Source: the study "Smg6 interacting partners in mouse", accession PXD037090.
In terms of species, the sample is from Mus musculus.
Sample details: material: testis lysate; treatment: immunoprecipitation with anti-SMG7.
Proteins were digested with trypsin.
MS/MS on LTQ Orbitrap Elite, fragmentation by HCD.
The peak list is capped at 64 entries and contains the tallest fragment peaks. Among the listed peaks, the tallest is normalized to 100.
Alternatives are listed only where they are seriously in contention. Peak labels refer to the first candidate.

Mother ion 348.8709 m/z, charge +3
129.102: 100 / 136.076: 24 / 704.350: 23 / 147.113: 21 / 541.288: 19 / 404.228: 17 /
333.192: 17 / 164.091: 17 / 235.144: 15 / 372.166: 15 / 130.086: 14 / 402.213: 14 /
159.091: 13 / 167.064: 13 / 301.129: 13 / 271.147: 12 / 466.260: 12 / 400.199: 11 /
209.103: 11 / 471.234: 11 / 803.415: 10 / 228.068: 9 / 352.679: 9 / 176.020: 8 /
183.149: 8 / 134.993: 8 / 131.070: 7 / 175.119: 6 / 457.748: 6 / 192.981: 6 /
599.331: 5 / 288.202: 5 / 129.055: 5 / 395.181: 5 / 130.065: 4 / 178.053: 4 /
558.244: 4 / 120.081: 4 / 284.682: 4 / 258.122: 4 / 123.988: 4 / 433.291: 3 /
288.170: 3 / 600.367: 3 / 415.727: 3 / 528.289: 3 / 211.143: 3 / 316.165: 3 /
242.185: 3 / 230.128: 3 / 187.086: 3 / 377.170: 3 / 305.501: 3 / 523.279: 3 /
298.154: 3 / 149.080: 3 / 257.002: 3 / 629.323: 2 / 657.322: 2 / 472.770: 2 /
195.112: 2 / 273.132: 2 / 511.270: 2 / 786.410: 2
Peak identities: 147.113 -> y1, 333.192 -> y2, 404.228 -> y3, 541.288 -> y4, 271.147 -> y4(2+), 704.350 -> y5, 352.679 -> y5(2+), 803.415 -> y6, 402.213 -> y6(2+), 466.260 -> y7(2+), 242.185 -> b2, 129.102 -> y1-18, 130.086 -> y1-17, 316.165 -> y2-17, 523.279 -> y4-18, 457.748 -> y7-17(2+), 372.166 -> YHA internal, 395.181 -> HAW internal, 400.199 -> VYH internal, 471.234 -> VYHA internal, 528.289 -> KVYH internal, 558.244 -> YHAW internal, 136.076 -> immonium Y, 159.091 -> immonium W
Interpretation: LKVYHAWK (prob. 99%)
PTMs: none | Monoisotopic mass: 1043.5916 Da | Explained intensity: 64% | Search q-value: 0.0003 | Species: Mus musculus | Neutral mass: 1043.591 Da | Order taken from the database: none